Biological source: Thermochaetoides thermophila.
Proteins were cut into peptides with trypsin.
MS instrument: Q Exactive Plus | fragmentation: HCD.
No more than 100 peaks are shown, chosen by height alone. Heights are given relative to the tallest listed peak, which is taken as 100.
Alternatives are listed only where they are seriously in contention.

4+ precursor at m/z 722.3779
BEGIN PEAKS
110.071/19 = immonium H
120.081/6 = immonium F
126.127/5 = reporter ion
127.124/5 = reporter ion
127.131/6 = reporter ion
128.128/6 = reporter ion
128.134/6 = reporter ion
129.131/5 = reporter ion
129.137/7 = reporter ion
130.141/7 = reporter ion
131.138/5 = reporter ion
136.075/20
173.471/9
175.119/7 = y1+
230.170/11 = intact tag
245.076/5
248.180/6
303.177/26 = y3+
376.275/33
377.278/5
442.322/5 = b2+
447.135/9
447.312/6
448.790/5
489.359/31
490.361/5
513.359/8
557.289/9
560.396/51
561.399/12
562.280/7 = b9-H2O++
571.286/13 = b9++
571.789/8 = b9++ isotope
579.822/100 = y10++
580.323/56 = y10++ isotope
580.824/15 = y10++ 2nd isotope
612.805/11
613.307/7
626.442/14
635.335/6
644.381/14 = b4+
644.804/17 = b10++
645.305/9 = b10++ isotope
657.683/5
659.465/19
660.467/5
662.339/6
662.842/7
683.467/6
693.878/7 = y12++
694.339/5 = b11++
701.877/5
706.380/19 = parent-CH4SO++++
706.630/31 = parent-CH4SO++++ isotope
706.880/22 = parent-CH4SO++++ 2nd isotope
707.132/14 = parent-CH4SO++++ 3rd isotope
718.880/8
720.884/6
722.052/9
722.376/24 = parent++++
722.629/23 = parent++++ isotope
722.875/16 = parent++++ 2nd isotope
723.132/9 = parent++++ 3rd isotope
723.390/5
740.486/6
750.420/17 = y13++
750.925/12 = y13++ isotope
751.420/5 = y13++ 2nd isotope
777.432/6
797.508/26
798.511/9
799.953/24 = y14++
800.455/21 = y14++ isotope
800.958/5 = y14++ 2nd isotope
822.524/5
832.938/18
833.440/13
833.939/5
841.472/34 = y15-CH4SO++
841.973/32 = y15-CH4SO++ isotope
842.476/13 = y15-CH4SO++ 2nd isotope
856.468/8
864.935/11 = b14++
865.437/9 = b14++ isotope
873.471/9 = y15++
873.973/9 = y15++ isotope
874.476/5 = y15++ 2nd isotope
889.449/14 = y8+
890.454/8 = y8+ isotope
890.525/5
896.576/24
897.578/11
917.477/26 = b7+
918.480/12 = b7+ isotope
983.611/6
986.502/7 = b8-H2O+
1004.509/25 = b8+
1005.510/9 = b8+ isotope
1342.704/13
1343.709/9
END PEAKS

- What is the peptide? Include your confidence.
  (tmt)-LVSDGTDSHM(ox)VLLDLRPFNLDGAR, near certain